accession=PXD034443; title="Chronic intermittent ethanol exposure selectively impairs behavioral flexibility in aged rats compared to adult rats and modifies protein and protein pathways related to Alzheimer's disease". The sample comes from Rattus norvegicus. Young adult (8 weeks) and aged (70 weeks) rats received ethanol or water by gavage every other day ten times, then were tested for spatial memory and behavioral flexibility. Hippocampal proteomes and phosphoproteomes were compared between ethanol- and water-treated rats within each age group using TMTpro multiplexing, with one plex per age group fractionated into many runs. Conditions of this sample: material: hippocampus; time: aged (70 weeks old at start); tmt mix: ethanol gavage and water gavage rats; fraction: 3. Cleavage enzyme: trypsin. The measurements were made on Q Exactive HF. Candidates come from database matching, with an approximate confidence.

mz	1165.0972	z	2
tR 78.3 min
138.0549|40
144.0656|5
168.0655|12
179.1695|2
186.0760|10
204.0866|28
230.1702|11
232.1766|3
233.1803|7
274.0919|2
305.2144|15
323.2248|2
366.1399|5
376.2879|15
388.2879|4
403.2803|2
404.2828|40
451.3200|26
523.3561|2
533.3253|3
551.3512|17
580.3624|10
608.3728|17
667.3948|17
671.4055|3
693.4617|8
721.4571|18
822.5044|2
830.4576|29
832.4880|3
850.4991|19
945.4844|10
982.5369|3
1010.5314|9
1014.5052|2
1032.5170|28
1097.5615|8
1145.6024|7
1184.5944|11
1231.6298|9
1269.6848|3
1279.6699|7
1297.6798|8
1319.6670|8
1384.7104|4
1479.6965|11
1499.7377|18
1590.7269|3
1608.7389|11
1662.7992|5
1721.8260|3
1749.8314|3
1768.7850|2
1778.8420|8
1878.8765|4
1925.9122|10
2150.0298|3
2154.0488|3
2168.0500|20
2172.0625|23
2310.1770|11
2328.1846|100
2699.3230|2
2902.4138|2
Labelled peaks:
451.3200 → y1+ +K(+304.21)
580.3624 → y2+ +E
667.3948 → y3+ +S
830.4576 → y4+ +Y
945.4844 → y5+ +D
1032.5170 → y6+ +S
1145.6024 → y7+ +I
1319.6670 → y9+ +SS
1479.6965 → y10+ +C(+57.02)
1608.7389 → y11+ +E
1721.8260 → y12+ +I
1778.8420 → y13+ +G
1925.9122 → y14+ +F
404.2828 → b1+ +(+304.21)-V
551.3512 → b2+ +F
608.3728 → b3+ +G
721.4571 → b4+ +I
850.4991 → b5+ +E
1010.5314 → b6+ +C(+57.02)
1097.5615 → b7+ +S
1184.5944 → b8+ +S
1297.6798 → b9+ +I
1384.7104 → b10+ +S
1499.7377 → b11+ +D
1662.7992 → b12+ +Y
1749.8314 → b13+ +S
1878.8765 → b14+ +E
1014.5052 → y6-H2O+
1590.7269 → y11-H2O+
832.4880 → b5-H2O+
1279.6699 → b9-H2O+
376.2879 → a1+
523.3561 → a2+
693.4617 → a4+
822.5044 → a5+
982.5369 → a6+
1269.6848 → a9+
305.2144 → tag ion
Likeliest peptide: (+304.21)-VFGIEC(+57.02)SSISDYSEK(+304.21) 0.99
Molecular formula: C90[13C]14H163N19[15N]4O34S
Mass error: -0.3 ppm
Backbone bonds with an ion: 14 of 14
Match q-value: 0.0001
Precursor neutral mass: 2328.180 Da
Order taken from the database: none